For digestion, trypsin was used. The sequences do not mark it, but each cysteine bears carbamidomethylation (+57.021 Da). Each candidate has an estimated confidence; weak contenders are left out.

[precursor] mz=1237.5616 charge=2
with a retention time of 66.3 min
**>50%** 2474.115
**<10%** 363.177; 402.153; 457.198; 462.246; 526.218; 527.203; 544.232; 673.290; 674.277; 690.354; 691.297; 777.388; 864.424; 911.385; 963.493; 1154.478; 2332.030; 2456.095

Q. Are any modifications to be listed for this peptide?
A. None.

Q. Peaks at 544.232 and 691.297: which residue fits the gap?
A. The gap comes to 147.065. The residue that fits is phenylalanine (F), residue mass 147.068.

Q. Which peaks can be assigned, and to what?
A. 363.177 y3 | 462.246 y4 | 690.354 y6 | 777.388 y7 | 864.424 y8 | 963.493 y9 | 2332.030 y21 | 457.198 b5 | 544.232 b6 | 691.297 b7 | 911.385 b9 | 1154.478 b11 | 526.218 b6-H2O | 527.203 b6-NH3 | 673.290 b7-H2O | 674.277 b7-NH3

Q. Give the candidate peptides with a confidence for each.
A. AAANESFGYNEDEIVSSDIVGMR, 99%